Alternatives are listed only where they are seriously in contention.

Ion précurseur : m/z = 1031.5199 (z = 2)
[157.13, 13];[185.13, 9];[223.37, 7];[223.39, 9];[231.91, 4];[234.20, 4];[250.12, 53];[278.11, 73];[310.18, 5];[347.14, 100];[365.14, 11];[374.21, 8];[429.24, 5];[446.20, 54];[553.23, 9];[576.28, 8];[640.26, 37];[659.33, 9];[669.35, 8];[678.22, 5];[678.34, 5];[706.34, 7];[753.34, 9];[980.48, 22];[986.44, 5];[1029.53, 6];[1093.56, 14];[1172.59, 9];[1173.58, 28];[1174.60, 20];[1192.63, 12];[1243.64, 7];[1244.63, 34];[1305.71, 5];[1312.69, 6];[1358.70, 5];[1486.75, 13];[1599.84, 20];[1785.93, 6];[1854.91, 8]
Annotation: b3-H2O at 347.14; b2 at 278.11; b4-H2O at 446.20; a2 at 250.12; int IA-CO at 157.13; b3 at 365.14; y9 at 1172.59; int IA at 185.13; int PLY at 374.21; b6 at 706.34; y10 at 1243.64; y2 at 310.18; int SVIE at 429.24
Top candidate: NYSVIEIAPLYMATWKY (prob. 0.90)
Modifications: none
Formula: C99H144N20O26S
Monoisotopic mass: 2061.0281 Da
Mass error: -1.4 ppm
Intensity explained: 53%
Cleavages seen: 6 of 16
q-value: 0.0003
Protein match: Putative FMN-binding pyridoxamine 5'-phosphate oxidase (NVIE_007130, A0A060HP30)
Stretches of unproven order: N1-Y2, V4-E6, P9-W15, K16-Y17

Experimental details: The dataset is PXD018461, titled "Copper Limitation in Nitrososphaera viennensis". Sample origin: Nitrososphaera viennensis EN76. Experimental condition: strain: EN76; material: cells; treatment: copper limitation (TETA chelator); time: 13 days; extract: TRIzol protein extract. Peptides were produced with trypsin as the protease. What were the spectra measured on? Q Exactive Plus. Fragment m/z values are singly charged equivalents where a charge could be assigned, and as recorded otherwise.